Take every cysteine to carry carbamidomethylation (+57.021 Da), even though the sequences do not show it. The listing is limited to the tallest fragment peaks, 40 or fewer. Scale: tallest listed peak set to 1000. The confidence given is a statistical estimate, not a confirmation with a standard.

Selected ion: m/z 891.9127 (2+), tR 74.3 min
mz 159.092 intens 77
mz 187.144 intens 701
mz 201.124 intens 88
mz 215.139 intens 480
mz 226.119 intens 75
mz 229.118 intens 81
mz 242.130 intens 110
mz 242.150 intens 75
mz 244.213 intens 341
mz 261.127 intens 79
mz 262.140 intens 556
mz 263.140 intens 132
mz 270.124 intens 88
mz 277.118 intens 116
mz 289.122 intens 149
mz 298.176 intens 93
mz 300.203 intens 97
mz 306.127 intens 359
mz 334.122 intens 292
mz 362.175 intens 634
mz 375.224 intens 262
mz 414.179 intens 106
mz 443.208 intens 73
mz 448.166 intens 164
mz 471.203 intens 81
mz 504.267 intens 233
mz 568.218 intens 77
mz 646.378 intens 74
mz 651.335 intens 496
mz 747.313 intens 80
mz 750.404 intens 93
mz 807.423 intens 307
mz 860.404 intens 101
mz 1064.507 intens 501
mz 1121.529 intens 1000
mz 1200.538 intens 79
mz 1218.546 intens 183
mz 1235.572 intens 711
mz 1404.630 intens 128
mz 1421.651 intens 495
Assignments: 262.14: y2 +DK, 375.22: y3 +I, 504.27: y4 +E, 651.34: y5 +F, 750.40: y6 +V, 807.42: y7 +G, 1064.51: y9 +PC, 1121.53: y10 +G, 1235.57: y11 +N, 1421.65: y12 +W, 215.14: b2 +TI, 362.18: b3 +M(ox), 1218.55: y11-NH3, 1404.63: y12-NH3, 298.18: b3-CH4SO, 187.14: a2, 201.12: internal ID-CO, 229.12: internal ID, 261.13: internal IM(ox), 277.12: internal FE, 306.13: internal M(ox)W-CO, 334.12: internal M(ox)W, 414.18: internal PCGV, 448.17: internal M(ox)WN, 159.09: W immonium
Match: TIM(ox)WNGPCGVFEIDK (confidence 0.99)
Modified residues: oxidation on M3 | Calculated monoisotopic mass: 1781.8117 Da | Precursor error: -0.5 ppm | Cleavages seen: 11 of 14 | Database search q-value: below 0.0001 | Source protein: Phosphoglycerate kinase (EHI_188180, C4M192) | Residues: 330-344 | Precursor neutral mass: 1781.811 Da | Residues the ladder does not order: T1-I2, P7-C8, D14-K15

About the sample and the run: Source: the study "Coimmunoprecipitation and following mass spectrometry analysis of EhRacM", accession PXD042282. Sampled organism(s): Entamoeba histolytica HM-1:IMSS. Protein digestion was performed with trypsin. Acquired on Orbitrap Fusion Lumos.